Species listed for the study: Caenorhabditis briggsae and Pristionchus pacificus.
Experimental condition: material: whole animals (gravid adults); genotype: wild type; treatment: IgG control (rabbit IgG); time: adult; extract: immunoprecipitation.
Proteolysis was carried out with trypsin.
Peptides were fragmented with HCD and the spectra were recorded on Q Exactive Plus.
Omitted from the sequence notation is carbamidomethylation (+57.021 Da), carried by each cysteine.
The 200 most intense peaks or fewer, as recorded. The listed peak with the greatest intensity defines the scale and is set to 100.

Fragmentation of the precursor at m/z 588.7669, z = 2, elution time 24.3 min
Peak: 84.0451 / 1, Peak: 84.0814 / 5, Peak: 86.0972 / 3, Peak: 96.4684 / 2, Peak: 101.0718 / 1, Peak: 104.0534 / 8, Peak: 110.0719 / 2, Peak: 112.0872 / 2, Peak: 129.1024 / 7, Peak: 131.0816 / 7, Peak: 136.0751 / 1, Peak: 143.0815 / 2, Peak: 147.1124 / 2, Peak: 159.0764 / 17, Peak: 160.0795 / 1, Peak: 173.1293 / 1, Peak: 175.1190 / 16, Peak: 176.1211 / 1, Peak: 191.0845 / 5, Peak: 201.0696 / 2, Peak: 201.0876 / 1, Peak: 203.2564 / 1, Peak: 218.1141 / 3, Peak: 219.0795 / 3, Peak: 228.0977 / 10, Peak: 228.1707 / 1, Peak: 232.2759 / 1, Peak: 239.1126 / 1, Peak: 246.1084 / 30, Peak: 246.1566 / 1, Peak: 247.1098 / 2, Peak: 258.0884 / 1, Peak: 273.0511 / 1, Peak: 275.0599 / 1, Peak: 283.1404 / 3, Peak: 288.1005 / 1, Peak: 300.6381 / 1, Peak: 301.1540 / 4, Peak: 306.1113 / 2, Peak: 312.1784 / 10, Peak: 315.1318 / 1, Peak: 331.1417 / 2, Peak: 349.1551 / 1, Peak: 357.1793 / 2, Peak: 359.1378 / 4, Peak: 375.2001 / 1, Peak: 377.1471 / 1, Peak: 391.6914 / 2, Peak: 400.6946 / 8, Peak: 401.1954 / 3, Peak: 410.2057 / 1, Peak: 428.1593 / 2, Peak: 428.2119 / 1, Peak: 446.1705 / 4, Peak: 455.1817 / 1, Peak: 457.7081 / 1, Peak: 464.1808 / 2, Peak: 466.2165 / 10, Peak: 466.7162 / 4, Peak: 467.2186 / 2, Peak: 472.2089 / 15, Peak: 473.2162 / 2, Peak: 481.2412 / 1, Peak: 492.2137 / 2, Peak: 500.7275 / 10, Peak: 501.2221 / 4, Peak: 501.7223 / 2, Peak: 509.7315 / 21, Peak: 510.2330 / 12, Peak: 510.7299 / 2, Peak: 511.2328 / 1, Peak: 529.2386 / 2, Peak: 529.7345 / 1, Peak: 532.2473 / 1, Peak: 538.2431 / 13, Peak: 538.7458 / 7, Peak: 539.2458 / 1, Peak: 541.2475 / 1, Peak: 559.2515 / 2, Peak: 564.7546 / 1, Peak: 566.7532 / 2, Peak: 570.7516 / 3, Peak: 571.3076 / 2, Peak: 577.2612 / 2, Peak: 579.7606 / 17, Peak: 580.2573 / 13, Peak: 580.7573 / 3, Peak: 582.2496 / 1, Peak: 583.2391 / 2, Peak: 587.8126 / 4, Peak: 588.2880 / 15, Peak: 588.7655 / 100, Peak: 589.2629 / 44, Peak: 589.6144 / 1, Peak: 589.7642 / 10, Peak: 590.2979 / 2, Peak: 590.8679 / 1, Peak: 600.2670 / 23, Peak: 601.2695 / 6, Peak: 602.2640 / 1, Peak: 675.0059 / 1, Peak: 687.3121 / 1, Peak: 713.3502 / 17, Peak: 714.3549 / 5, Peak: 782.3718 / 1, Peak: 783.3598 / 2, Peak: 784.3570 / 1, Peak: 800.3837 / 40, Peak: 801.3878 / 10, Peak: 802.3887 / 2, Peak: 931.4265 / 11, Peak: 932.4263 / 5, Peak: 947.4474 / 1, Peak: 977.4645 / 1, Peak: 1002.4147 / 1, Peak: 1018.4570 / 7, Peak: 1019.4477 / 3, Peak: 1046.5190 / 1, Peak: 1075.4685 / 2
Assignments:
175.1190,y1
312.1784,y2
472.2089,y3
600.2670,y4
713.3502,y5
357.1793,y5²⁺
800.3837,y6
400.6946,y6²⁺
931.4265,y7
466.2165,y7²⁺
1018.4570,y8
509.7315,y8²⁺
1075.4685,y9
538.2431,y9²⁺
159.0764,b2
246.1084,b3
377.1471,b4
464.1808,b5
577.2612,b6
1002.4147,b9
455.1817,y3-NH3
583.2391,y4-NH3
782.3718,y6-H2O
783.3598,y6-NH3
391.6914,y6-H2O²⁺
500.7275,y8-H2O²⁺
501.2221,y8-NH3²⁺
529.2386,y9-H2O²⁺
228.0977,b3-H2O
359.1378,b4-H2O
446.1705,b5-H2O
559.2515,b6-H2O
687.3121,b7-H2O
131.0816,a2
218.1141,a3
349.1551,a4
579.7606,precursor-H2O²⁺
588.7655,precursor²⁺
191.0845,internal-SM-CO
201.0696,internal-SM-H2O
219.0795,internal-SM
288.1005,internal-SMS-H2O
306.1113,internal-SMS
84.0451,Q-NH3 immonium
86.0972,L/I immonium
101.0718,Q immonium
104.0534,M immonium
110.0719,H immonium
112.0872,R-NH3 immonium
160.0795,b2 M+1
176.1211,y1 M+1
247.1098,b3 M+1
401.1954,y6²⁺ M+1
466.7162,y7²⁺ M+1
467.2186,y7²⁺ M+2
473.2162,y3 M+1
501.7223,y8-NH3²⁺ M+1
510.2330,y8²⁺ M+1
510.7299,y8²⁺ M+2
511.2328,y8²⁺ M+3
538.7458,y9²⁺ M+1
539.2458,y9²⁺ M+2
580.2573,precursor-H2O²⁺ M+1
580.7573,precursor-H2O²⁺ M+2
589.2629,precursor²⁺ M+1
589.7642,precursor²⁺ M+2
601.2695,y4 M+1
714.3549,y5 M+1
784.3570,y6-NH3 M+1
801.3878,y6 M+1
802.3887,y6 M+2
932.4263,y7 M+1
Possible peptides:
  TGSMSLQCHR (prob. 0.99)
PTMs: only the fixed ones
Chemical formula: C45H77N17O16S2
Theoretical neutral mass: 1175.5176 Da
Mass error: +1.4 ppm
Share of listed intensity explained: 86%
Cleavages seen: 9 of 9
Protein match: Lam-1 (WBGene00098403, A0A2A6CB13)
Protein positions: 1082-1091
Neutral mass: 1175.519 Da